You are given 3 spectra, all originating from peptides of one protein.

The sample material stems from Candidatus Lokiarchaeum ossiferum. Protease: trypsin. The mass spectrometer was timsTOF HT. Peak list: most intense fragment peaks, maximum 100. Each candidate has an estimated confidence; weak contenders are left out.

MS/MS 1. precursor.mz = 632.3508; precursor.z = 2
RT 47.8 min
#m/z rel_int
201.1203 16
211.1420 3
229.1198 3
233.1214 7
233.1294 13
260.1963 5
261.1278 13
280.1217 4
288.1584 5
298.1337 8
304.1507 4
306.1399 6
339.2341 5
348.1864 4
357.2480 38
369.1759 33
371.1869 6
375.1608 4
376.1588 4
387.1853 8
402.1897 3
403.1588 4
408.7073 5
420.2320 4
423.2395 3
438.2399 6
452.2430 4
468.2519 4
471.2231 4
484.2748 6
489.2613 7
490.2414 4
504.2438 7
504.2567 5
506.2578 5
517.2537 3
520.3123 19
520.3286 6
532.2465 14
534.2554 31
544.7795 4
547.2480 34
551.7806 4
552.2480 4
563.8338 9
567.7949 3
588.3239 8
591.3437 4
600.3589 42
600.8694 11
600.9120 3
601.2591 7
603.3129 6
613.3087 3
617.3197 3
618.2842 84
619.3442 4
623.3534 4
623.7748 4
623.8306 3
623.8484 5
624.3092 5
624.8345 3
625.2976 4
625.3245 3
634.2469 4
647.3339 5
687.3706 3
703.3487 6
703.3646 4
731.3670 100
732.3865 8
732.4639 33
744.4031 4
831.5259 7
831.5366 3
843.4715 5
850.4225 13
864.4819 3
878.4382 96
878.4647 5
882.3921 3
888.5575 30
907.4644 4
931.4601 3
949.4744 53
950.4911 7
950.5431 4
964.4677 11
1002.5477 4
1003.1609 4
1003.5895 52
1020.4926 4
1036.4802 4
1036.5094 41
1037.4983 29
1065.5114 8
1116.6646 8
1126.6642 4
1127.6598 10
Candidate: M(+15.99)IDGVVIYPLK, secure
Explained peaks:
a2 233.1294
y2 260.1963
b2 261.1278
y3 357.2480
b4-CH4SO 369.1759
b3 376.1588
y4 520.3123
b5 532.2465
precursor-CH4SO 2+ 600.3589
b6-H2O 613.3087
precursor-H2O 2+ 623.3534
precursor-NH3 2+ 623.8484
y6 732.4639
b7 744.4031
y7 831.5366
y8 888.5575
b8 907.4644
y9 1003.5895
y10 1116.6646
Probable second peptide in the scan: DLSAFLANEER (2+), giving b2 229.1198, b5 534.2554, y4 547.2480, y5 618.2842, y6 731.3670, y7 878.4382, y8 949.4744, y9 1036.5094

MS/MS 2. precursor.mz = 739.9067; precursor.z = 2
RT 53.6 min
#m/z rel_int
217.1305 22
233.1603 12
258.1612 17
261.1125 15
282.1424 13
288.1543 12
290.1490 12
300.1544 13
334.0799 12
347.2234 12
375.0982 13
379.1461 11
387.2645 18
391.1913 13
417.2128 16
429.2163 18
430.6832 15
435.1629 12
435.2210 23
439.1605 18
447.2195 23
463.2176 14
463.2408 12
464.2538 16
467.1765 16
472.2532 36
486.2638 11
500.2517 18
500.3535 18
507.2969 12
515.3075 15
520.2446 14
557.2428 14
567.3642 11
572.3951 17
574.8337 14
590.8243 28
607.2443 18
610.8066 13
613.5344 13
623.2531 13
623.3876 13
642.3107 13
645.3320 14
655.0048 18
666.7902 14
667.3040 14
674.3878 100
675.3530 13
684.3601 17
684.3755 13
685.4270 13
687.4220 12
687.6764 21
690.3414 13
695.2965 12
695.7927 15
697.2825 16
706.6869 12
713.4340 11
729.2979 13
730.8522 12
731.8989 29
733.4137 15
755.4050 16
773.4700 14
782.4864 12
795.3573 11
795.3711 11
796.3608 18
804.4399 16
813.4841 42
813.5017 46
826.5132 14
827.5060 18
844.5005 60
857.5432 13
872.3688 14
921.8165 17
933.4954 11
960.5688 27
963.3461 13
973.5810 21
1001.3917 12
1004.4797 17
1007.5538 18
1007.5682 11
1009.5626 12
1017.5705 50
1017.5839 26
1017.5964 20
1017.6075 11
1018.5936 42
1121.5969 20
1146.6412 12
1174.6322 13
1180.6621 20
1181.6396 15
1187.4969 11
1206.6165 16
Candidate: MILNYAVPIGM(+15.99)IK, secure
Explained peaks:
y4-NH3 447.2195
y4 464.2538
b4 472.2532
y6 674.3878
y7 773.4700
y8 844.5005
y9 1007.5538
y10 1121.5969

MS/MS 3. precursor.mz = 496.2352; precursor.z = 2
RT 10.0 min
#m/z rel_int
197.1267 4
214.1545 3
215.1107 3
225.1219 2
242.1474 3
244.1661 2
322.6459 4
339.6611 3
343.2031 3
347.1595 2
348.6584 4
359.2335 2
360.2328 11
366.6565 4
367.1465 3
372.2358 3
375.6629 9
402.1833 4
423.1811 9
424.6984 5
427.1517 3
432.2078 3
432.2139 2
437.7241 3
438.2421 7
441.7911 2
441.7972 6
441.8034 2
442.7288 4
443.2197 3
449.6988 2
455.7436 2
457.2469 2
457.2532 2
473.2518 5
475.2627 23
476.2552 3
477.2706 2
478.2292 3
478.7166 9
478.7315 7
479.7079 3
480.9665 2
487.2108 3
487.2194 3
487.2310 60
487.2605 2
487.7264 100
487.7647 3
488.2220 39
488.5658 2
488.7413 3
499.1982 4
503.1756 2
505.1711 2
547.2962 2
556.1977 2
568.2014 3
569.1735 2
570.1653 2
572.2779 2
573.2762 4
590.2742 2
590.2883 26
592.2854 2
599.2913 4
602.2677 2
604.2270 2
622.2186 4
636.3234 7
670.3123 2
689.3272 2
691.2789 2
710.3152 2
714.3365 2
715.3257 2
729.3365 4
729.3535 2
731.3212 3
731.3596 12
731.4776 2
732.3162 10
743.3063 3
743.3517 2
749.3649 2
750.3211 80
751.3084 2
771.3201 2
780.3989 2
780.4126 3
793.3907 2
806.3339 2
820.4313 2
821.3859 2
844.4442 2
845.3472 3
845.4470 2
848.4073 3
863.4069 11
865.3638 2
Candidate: QIC(+57.02)DDRGK, secure
Explained peaks:
a2 214.1545
b2-NH3 225.1219
b2 242.1474
y3-NH3 343.2031
y3 360.2328
y6-H2O 2+ 366.6565
y6-NH3 2+ 367.1465
y6 2+ 375.6629
b3 402.1833
b7 2+ 423.1811
y7 2+ 432.2078
y4-H2O 457.2532
y4 475.2627
precursor-H2O 2+ 487.2310
precursor-NH3 2+ 487.7264
b4-H2O 499.1982
y5-H2O 572.2779
y5 590.2883
y6-H2O 732.3162
y6 750.3211
b6-NH3 771.3201
b7 845.3472
y7 863.4069

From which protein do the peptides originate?
dTDP-4-dehydrorhamnose 3,5-epimerase (NEF87_004329, A0ABY6I012).

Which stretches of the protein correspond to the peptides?
MIDGVVIYPLK (1-11), QICDDRGK (12-19), MILNYAVPIGMIK (56-68).

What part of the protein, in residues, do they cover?
Coverage = 32/149 residues = 21%.